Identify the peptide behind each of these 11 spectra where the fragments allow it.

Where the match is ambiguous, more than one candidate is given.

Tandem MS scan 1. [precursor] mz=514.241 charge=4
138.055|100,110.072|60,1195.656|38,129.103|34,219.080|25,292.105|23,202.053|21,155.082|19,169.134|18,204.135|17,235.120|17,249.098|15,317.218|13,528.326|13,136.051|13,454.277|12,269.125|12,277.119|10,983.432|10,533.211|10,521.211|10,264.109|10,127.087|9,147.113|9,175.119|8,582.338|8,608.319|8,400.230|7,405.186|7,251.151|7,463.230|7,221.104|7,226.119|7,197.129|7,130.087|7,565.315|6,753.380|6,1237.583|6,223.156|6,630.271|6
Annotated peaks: 147.113 is y1 | 528.326 is y4 | 129.103 is y1-H2O | 130.087 is y1-NH3 | 249.098 is b2-NH3 | 110.072 is H immonium
Ranking:
1) QHEVEDDSDVEDKPQRK	low

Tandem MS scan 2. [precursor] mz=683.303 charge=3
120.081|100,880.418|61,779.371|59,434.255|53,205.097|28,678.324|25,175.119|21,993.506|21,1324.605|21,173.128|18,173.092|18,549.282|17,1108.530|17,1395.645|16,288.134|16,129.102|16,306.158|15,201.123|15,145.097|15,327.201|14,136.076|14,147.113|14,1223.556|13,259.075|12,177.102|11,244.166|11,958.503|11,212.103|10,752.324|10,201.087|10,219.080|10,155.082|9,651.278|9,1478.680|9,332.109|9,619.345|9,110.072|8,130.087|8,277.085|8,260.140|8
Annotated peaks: 147.113 is y1 | 434.255 is y3 | 549.282 is y4 | 678.324 is y5 | 779.371 is y6 | 880.418 is y7 | 993.506 is y8 | 1108.530 is y9 | 1223.556 is y10 | 1324.605 is y11 | 1395.645 is y12 | 205.097 is b2 | 129.102 is y1-H2O | 130.087 is y1-NH3 | 1478.680 is y13-CH4SO | 288.134 is b3-H2O | 177.102 is a2 | 145.097 is TA-CO internal | 155.082 is TA-H2O internal | 173.092 is TA internal | 201.087 is AE internal | 219.080 is M[+15.9949]A internal | 259.075 is EM[+15.9949]-H2O internal | 277.085 is EM[+15.9949] internal | 332.109 is TDD internal | 120.081 is F immonium
Ranking:
1) FGTAEM[+15.9949]ATDDLTTEDMRK	high

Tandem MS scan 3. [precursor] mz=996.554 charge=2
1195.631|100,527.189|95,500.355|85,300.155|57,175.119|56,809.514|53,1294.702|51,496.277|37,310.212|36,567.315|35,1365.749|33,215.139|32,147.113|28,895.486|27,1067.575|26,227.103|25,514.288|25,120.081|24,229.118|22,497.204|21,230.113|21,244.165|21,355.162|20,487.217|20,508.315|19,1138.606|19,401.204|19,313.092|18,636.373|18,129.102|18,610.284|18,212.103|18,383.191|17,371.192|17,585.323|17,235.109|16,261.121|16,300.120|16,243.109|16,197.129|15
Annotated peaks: 147.113 is y1 | 508.315 is y4 | 636.373 is y5 | 895.486 is y8 | 1067.575 is y10 | 1138.606 is y11 | 1195.631 is y12 | 1294.702 is y13 | 1365.749 is y14 | 215.139 is b2 | 514.288 is b5 | 129.102 is y1-H2O | 197.129 is b2-H2O | 310.212 is b3-H2O | 496.277 is b5-H2O | 212.103 is QT-H2O internal | 229.118 is DL internal | 230.113 is QT internal | 300.155 is LAD internal | 371.192 is ADLA internal | 401.204 is TLAD internal | 120.081 is F immonium
Ranking:
1) LTLADLAVGATASTAQTFIK	high

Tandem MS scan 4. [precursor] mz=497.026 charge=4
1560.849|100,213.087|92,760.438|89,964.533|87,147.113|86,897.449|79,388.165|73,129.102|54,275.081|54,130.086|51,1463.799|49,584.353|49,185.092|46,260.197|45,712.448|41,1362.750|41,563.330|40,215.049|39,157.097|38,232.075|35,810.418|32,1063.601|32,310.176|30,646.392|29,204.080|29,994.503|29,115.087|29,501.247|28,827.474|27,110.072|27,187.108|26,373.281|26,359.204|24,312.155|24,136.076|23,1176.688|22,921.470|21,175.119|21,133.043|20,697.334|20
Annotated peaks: 175.119 is y1 | 359.204 is y3 | 584.353 is y5 | 712.448 is y6 | 827.474 is y7 | 964.533 is y8 | 1063.601 is y9 | 1176.688 is y10 | 1362.750 is y12 | 1463.799 is y13 | 1560.849 is y14 | 312.155 is PDV internal | 110.072 is H immonium
Ranking:
1) LPDVPTADLVHDKPKPSR	high

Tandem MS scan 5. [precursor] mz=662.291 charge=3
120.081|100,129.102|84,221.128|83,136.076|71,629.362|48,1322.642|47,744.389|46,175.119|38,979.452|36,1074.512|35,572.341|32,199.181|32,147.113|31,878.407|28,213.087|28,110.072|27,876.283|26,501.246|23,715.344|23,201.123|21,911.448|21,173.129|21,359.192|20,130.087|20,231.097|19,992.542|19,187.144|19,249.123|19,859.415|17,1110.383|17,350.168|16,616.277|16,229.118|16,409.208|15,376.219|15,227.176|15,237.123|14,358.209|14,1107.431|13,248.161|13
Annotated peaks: 147.113 is y1 | 248.161 is y2 | 376.219 is y3 | 572.341 is y5 | 629.362 is y6 | 744.389 is y7 | 129.102 is y1-H2O | 130.087 is y1-NH3 | 358.209 is y3-H2O | 359.192 is y3-NH3 | 876.283 is b7-H2O | 1110.383 is b9-H2O | 173.129 is SL-CO internal | 201.123 is SL internal | 229.118 is LD internal | 110.072 is H immonium | 120.081 is F immonium | 136.076 is Y immonium
Ranking:
1) EDM[+15.9949]SHYDFSLDGPVQTK	fairly high

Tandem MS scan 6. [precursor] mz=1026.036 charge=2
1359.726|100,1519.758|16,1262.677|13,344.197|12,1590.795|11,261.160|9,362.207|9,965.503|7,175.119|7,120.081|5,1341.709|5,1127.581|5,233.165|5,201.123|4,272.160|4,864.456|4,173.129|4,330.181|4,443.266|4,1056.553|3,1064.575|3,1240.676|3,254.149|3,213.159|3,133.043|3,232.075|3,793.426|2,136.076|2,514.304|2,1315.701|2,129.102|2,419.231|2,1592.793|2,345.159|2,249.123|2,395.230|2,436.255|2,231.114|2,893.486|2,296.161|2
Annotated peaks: 175.119 is y1 | 793.426 is y7 | 864.456 is y8 | 965.503 is y9 | 1064.575 is y10 | 1262.677 is y12 | 1359.726 is y13 | 1519.758 is y14 | 1590.795 is y15 | 261.160 is b2 | 362.207 is b3 | 1341.709 is y13-H2O | 344.197 is b3-H2O | 443.266 is b4-H2O | 514.304 is b5-H2O | 233.165 is a2 | 173.129 is TV-CO internal | 201.123 is TV internal | 231.114 is FT-H2O internal | 232.075 is AC[+57.0215] internal | 249.123 is FT internal | 254.149 is TVA-H2O internal | 272.160 is TVA internal | 296.161 is PPT internal | 395.230 is PPTV internal | 419.231 is FTVA internal | 120.081 is F immonium | 133.043 is C(cam) immonium
Ranking:
1) LFTVAC[+57.0215]PPTVTALSAAFER	high

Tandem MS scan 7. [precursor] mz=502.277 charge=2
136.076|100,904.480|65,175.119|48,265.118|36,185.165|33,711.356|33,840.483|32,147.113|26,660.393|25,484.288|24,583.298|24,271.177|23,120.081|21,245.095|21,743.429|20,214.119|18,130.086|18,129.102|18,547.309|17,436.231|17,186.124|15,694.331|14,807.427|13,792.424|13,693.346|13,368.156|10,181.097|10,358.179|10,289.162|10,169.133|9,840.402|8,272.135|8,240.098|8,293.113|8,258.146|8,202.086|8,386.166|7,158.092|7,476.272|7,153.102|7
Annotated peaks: 147.113 is y1 | 476.272 is y4 | 547.309 is y5 | 660.393 is y6 | 807.427 is y7 | 904.480 is y8 | 129.102 is y1-H2O | 130.086 is y1-NH3 | 258.146 is y2-H2O | 743.429 is y7-CH4SO | 840.483 is y8-CH4SO | 169.133 is a2 | 358.179 is PM[+15.9949]I internal
Ranking:
1) VPM[+15.9949]IASLEK	high

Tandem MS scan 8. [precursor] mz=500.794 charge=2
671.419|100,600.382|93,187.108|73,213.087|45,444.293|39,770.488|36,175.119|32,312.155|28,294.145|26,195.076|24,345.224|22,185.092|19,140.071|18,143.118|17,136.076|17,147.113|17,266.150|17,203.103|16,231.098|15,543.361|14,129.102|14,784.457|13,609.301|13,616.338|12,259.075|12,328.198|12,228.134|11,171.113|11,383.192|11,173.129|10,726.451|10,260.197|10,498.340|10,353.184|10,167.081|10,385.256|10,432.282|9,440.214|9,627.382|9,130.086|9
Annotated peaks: 175.119 is y1 | 345.224 is y3 | 444.293 is y4 | 543.361 is y5 | 600.382 is y6 | 671.419 is y7 | 770.488 is y8 | 231.098 is b2 | 328.198 is y3-NH3 | 213.087 is b2-H2O | 312.155 is b3-H2O | 383.192 is b4-H2O | 440.214 is b5-H2O | 203.103 is a2 | 143.118 is VA-CO internal | 171.113 is VA internal | 228.134 is VAG internal
Ranking:
1) ETVAGVVGLR	high

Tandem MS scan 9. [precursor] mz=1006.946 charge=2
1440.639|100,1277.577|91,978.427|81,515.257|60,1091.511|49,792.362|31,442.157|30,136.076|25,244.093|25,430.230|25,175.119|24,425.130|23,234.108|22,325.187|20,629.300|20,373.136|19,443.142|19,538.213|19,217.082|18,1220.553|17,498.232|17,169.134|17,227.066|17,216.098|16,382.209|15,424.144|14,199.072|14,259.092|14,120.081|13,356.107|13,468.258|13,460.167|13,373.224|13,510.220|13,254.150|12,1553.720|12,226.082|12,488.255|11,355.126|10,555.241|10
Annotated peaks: 175.119 is y1 | 515.257 is y5 | 629.300 is y6 | 792.362 is y7 | 978.427 is y9 | 1091.511 is y10 | 1220.553 is y11 | 1277.577 is y12 | 1440.639 is y13 | 1553.720 is y14 | 244.093 is b2 | 373.136 is b3 | 460.167 is b4 | 498.232 is y5-NH3 | 226.082 is b2-H2O | 227.066 is b2-NH3 | 355.126 is b3-H2O | 356.107 is b3-NH3 | 442.157 is b4-H2O | 443.142 is b4-NH3 | 555.241 is b5-H2O | 216.098 is a2 | 199.072 is ES-H2O internal | 217.082 is ES internal | 136.076 is Y immonium
Ranking:
1) QDESIYGEIGEYNPGGER	high

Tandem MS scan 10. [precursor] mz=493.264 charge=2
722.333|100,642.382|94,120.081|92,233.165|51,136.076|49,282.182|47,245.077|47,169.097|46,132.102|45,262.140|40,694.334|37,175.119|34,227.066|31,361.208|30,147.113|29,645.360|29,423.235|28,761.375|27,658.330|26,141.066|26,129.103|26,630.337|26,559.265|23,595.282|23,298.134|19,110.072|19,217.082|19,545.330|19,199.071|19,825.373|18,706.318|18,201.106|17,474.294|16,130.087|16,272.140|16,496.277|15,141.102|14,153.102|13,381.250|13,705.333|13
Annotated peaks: 147.113 is y1 | 262.140 is y2 | 361.208 is y3 | 474.294 is y4 | 545.330 is y5 | 642.382 is y6 | 245.077 is b2 | 129.103 is y1-H2O | 130.087 is y1-NH3 | 227.066 is b2-H2O | 217.082 is a2 | 282.182 is PAI internal | 381.250 is VPAI internal | 496.277 is PAIVD internal
Ranking:
1) EDVPAIVDK	high

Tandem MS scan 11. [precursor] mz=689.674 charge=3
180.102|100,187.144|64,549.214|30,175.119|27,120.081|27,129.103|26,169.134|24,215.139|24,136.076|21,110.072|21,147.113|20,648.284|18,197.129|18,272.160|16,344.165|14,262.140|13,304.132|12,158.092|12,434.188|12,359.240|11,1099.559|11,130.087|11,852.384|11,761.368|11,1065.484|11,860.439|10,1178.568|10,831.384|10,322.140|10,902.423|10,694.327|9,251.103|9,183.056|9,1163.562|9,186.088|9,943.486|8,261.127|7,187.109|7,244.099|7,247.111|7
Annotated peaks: 147.113 is y1 | 694.327 is y6 | 831.384 is y7 | 902.423 is y8 | 1065.484 is y9 | 1178.568 is y10 | 261.127 is b2 | 129.103 is y1-H2O | 130.087 is y1-NH3 | 197.129 is b2-CH4SO | 110.072 is H immonium | 136.076 is Y immonium
Ranking:
1) LM[+15.9949]PVM[+15.9949]TALLYAHTSTEEK	fairly high

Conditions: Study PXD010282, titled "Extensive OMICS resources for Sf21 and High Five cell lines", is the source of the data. The study covers Spodoptera frugiperda and Trichoplusia ni. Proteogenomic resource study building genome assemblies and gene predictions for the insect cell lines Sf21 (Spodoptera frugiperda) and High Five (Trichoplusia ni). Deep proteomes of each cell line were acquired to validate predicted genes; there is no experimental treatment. Digestion: trypsin. Processing: isotope clusters collapsed and converted to charge 1; other peaks left as measured.